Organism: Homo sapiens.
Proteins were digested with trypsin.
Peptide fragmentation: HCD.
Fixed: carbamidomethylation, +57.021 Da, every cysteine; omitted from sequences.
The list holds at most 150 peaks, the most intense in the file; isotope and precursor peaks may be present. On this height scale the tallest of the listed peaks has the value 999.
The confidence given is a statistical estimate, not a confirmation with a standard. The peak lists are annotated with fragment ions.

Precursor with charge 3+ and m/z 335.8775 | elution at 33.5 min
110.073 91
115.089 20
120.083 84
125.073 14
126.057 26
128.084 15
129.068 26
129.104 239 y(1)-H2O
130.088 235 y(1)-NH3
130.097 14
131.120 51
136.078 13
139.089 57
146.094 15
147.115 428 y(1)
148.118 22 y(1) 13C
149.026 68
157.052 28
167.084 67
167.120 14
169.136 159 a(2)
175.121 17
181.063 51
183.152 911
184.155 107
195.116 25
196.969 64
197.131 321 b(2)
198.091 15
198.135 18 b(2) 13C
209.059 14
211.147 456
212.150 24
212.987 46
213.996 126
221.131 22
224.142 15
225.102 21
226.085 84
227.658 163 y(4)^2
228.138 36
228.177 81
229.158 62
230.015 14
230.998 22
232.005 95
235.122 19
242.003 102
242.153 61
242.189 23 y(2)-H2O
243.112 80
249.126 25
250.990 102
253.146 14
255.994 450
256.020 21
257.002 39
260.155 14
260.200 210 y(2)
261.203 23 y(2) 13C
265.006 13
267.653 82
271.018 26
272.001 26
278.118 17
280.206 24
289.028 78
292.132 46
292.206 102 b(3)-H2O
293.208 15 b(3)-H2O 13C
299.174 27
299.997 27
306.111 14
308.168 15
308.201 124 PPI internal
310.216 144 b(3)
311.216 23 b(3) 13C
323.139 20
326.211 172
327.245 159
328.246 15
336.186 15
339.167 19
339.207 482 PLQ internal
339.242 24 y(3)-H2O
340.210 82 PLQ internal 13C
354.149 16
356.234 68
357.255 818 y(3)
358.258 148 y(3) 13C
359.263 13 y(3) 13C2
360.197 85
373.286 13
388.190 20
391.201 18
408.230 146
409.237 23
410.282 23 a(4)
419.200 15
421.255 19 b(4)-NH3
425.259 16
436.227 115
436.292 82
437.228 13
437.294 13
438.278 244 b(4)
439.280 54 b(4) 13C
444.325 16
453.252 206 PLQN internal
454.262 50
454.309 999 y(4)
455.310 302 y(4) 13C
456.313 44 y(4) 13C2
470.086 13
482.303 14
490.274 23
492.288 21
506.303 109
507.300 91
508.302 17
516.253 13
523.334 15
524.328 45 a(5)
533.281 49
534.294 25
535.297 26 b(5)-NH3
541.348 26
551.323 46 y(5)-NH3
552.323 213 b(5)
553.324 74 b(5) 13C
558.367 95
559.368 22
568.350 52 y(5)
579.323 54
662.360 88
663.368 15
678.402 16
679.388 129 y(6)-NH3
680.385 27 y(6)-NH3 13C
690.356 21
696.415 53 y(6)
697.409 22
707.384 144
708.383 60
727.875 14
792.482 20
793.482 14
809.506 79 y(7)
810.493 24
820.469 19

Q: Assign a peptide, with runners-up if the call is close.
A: VPLQNPPIK - confident

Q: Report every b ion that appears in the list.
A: b2, b3, b4 and b5.

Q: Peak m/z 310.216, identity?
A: The peak at m/z 310.216 is b(3): the first 3 residues (VPL), charge 1+.

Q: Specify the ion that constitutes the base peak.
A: At m/z 454.309: y(4), corresponding to the last 4 residues (PPIK), charge 1+.

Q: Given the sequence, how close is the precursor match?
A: By calculation the m/z is 335.8746, which means an error of +8.7 ppm.